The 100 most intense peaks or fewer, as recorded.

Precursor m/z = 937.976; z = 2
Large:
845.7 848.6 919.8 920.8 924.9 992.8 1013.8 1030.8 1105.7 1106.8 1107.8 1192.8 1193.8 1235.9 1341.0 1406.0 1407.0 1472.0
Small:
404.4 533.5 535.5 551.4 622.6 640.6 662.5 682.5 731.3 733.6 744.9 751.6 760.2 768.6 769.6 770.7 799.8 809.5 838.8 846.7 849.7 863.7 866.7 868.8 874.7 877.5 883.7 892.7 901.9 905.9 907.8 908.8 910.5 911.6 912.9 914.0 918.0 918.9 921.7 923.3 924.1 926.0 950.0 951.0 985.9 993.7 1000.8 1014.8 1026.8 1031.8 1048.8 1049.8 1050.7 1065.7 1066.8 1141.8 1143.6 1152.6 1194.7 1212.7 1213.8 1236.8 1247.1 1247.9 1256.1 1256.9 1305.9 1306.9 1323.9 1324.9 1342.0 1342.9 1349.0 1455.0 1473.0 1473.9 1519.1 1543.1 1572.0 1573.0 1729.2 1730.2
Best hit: GAEVIGLENFPNVMAWK
Confidence in the match: 99%
Formula: C86H131N21O24S
Calculated monoisotopic mass: 1873.9397 Da
Backbone bonds with an ion: 10 of 16
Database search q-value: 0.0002
Peak labels: 404.4 -> y(3) | 535.5 -> y(4) | 622.6 -> b(7)-H2O | 640.6 -> b(7) | 760.2 -> y(13)^2+ | 769.6 -> b(8) | 770.7 -> b(8) iso1 | 845.7 -> y(7) | 846.7 -> y(7) iso1 | 866.7 -> b(9)-NH3 | 883.7 -> b(9) | 992.8 -> y(8) | 993.7 -> y(8) iso1 | 1013.8 -> b(10)-NH3 | 1014.8 -> b(10)-NH3 iso1 | 1030.8 -> b(10) | 1031.8 -> b(10) iso1 | 1106.8 -> y(9) | 1107.8 -> y(9) iso1 | 1213.8 -> a(12) | 1235.9 -> y(10) | 1236.8 -> y(10) iso1 | 1323.9 -> b(13)-NH3 | 1324.9 -> b(13)-NH3 iso1 | 1341.0 -> b(13) | 1342.0 -> b(13) iso1 | 1349.0 -> y(11) | 1406.0 -> y(12) | 1407.0 -> y(12) iso1 | 1455.0 -> b(14)-NH3 | 1472.0 -> b(14) | 1473.0 -> b(14) iso1 | 1519.1 -> y(13) | 1543.1 -> b(15) | 1729.2 -> b(16) or y(15)-H2O

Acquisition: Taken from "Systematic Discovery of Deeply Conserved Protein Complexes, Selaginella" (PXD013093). The sample material stems from Selaginella moellendorffii. Experimental condition: run type: fraction series; material: green tissue; extract: native protein extract, size exclusion chromatography; fraction: SEC fraction 23. Digestion enzyme: trypsin. The mass spectrometer was Orbitrap Fusion Lumos. MS2 resolution: low (0.5 m/z tolerance).